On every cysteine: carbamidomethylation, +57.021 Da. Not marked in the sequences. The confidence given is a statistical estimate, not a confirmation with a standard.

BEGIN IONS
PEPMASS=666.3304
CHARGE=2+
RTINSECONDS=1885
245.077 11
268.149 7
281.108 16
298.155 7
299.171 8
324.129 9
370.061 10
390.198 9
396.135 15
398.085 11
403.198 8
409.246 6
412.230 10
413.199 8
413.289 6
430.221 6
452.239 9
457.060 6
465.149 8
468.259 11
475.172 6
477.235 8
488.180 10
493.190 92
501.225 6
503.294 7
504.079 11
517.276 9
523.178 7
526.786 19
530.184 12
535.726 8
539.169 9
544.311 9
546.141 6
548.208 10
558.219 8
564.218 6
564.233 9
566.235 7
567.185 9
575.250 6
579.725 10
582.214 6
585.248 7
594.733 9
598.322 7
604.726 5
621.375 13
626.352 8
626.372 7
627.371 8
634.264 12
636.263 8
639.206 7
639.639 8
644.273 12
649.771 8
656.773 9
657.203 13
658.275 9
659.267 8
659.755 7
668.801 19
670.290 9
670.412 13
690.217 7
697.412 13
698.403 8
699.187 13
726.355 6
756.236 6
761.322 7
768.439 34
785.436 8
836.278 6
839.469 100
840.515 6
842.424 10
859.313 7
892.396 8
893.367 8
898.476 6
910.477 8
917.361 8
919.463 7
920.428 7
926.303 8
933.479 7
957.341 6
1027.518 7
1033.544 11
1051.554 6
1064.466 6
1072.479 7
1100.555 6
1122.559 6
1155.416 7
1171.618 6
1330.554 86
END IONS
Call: LRDQLAAAPDFD
Confidence: firm
Modifications: none; Molecular formula: C58H90N16O20; Theoretical neutral mass: 1330.6517 Da; Error: -4.1 ppm; Intensity explained: 28%; Backbone bonds with an ion: 6 of 11; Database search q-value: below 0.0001; Protein match: Glutamate--tRNA ligase (gltX, Q9A721); Termini: one end was not made by the enzyme
Marked peaks: {"b8": 839.47, "y4": 493.19, "b7": 768.44, "y2": 281.11, "y3": 396.14, "b6": 697.41, "b10-H2O": 1033.54, "b10-H2O²⁺": 517.28, "y5": 564.23, "b5": 626.35, "y4-H2O": 475.17, "b10": 1051.55}

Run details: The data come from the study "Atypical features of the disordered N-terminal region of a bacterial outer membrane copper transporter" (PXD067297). This one is from Caulobacter vibrioides NA1000. Experimental condition: strain: NA1000; medium: PYE. Peptides were generated by digestion with trypsin. MS/MS acquired on timsTOF Pro.